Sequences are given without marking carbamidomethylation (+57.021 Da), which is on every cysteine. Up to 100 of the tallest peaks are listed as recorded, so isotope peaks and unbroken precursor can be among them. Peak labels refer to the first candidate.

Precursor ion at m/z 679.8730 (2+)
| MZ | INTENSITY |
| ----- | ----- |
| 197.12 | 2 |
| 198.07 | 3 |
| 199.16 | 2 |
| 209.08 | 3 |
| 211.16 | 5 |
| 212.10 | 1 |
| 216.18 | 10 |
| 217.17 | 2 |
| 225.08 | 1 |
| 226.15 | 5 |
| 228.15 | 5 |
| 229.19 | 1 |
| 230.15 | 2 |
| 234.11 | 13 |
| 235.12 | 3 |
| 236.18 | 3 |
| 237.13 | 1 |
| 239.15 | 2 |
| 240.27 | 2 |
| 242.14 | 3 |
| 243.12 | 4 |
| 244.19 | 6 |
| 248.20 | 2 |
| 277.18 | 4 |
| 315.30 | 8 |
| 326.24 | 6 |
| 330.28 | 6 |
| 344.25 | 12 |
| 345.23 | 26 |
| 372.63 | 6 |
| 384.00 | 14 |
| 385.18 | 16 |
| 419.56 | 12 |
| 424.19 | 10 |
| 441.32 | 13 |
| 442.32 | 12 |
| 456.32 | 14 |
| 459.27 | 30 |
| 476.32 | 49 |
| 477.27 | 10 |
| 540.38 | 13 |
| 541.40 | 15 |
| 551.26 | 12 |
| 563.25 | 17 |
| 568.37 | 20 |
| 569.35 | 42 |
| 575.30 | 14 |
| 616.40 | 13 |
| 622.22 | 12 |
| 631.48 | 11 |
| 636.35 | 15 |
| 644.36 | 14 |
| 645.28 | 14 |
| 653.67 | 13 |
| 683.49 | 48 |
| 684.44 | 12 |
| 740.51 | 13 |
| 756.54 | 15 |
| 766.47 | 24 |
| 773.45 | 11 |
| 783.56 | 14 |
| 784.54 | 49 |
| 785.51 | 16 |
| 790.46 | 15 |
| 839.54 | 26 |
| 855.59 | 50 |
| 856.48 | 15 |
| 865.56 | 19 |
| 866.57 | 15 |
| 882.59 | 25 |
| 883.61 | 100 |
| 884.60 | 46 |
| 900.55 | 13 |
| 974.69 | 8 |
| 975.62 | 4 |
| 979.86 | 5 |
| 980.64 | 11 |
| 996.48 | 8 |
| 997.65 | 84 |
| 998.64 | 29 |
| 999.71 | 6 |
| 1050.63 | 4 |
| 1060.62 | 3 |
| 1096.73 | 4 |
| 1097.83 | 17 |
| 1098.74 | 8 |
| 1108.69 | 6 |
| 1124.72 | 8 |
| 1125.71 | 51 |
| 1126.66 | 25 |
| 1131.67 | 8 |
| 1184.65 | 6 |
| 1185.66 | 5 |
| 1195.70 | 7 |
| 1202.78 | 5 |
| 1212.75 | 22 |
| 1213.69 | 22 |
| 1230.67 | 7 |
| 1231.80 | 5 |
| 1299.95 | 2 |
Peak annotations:
| m/z | ion |
|---|---|
| 216.18 | y2-H2O |
| 234.11 | y2 |
| 239.15 | b2-NH3 |
| 344.25 | y3-H2O |
| 345.23 | y3-NH3 |
| 385.18 | b3 |
| 456.32 | b4 |
| 459.27 | y4-NH3 |
| 476.32 | y4 |
| 477.27 | y4 isotope |
| 541.40 | a5 |
| 569.35 | b5 |
| 575.30 | y5 |
| 683.49 | b6 |
| 684.44 | b6 isotope |
| 756.54 | a7 |
| 766.47 | b7-H2O |
| 773.45 | y7-NH3 |
| 784.54 | b7 |
| 785.51 | b7 isotope |
| 790.46 | y7 |
| 855.59 | a8 |
| 865.56 | b8-H2O |
| 883.61 | b8 |
| 884.60 | b8 isotope |
| 974.69 | y9 |
| 975.62 | y9 isotope |
| 980.64 | b9-NH3 |
| 997.65 | b9 |
| 998.64 | b9 isotope |
| 1108.69 | b10-NH3 |
| 1125.71 | b10 |
| 1126.66 | b10 isotope |
| 1195.70 | b11-NH3 |
| 1202.78 | y11 |
| 1212.75 | b11 |
| 1213.69 | b11 isotope |
ID: RVQ[Deamidated]ALNTVNQSK (prob. 98%)
Elemental formula: C56H99N19O20
Theoretical neutral mass: 1357.7314 Da
Matched intensity: 64%
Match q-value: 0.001
Species: Homo sapiens
Neutral mass: 1357.731 Da

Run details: The sample was taken from Homo sapiens. Recorded for this sample: strain: MDA-MB-231; material: cells; extract: avidin pulldown of biotinylated proteins. Digestion of the proteins employed trypsin. Spectrometer: LTQ Orbitrap Velos. MS2 resolution: low (0.5 m/z tolerance).